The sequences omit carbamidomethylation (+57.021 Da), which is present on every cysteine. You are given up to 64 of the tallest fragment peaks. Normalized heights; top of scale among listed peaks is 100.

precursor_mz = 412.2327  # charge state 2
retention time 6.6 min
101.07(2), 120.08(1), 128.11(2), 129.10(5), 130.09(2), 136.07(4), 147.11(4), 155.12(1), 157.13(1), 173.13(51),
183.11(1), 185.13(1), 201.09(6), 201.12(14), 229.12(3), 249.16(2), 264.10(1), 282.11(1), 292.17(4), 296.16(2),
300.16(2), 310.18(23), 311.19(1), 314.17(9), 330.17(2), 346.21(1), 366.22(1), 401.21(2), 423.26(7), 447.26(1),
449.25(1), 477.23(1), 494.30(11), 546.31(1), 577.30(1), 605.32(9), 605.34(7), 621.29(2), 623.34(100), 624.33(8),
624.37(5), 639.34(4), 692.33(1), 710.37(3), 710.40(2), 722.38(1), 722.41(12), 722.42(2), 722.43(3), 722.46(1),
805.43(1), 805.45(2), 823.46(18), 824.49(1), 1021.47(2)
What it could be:
1. TVEAIYK [leaning]
2. TVEALYK [doubtful]
The I/L forms fit the peaks equally well.
Observed mass: 822.451 Da
Fragment ions (top candidate): [(129.10, "y1-H2O"), (130.09, "y1-NH3"), (136.07, "immonium Y"), (147.11, "y1"), (173.13, "a2"), (183.11, "b2-H2O"), (201.09, "int. EA"), (201.12, "b2"), (292.17, "y2-H2O"), (296.16, "int. EAI-H2O"), (300.16, "int. VEA"), (310.18, "y2"), (314.17, "int. EAI"), (330.17, "b3"), (401.21, "b4"), (423.26, "y3"), (477.23, "int. EAIY"), (494.30, "y4"), (605.32, "y5-H2O"), (623.34, "y5"), (722.41, "y6")]

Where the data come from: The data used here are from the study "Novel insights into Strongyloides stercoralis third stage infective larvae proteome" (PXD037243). The sample was obtained from Strongyloides stercoralis. The study characterises the proteome of Strongyloides stercoralis infective third-stage larvae (iL3) cultured from the stool of an infected person. Identified proteins were annotated by GO and InterPro terms and screened for low homology and predicted B-cell epitopes to propose serodiagnostic candidates. There is no comparison between conditions. Sample details: material: infective third-stage larvae (iL3); time: 3 days agar plate culture; extract: RapiGest SF in TEAB lysate, tryptic digest. Cleaved with trypsin. Mass spectrometer: TripleTOF 5600.